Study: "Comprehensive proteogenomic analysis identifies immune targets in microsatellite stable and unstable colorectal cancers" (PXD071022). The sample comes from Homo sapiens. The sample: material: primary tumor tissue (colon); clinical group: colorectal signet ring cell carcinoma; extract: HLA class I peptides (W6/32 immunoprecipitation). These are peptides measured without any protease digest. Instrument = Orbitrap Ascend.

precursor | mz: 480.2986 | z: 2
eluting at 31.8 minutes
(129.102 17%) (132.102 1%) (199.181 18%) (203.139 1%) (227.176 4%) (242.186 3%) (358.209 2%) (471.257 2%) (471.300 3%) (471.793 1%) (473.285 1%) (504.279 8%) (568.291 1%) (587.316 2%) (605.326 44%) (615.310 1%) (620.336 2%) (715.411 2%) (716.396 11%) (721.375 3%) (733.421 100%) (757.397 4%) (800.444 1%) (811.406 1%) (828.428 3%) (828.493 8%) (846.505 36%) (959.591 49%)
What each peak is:
132.102,y1+ +L
504.279,y4+ +SRE
605.326,y5+ +T
733.421,y6+ +K
846.505,y7+ +L
227.176,b2+ +IL
828.493,b7+
587.316,y5-H2O+
715.411,y6-H2O+
716.396,y6-NH3+
358.209,y6-H2O++
199.181,a2+
959.591,parent+
242.186,LK internal
473.285,KTSR internal
Call: ILKTSREL, 0.65; IIKTERSL, 0.30
More than one peptide fits the precursor and some of the fragments.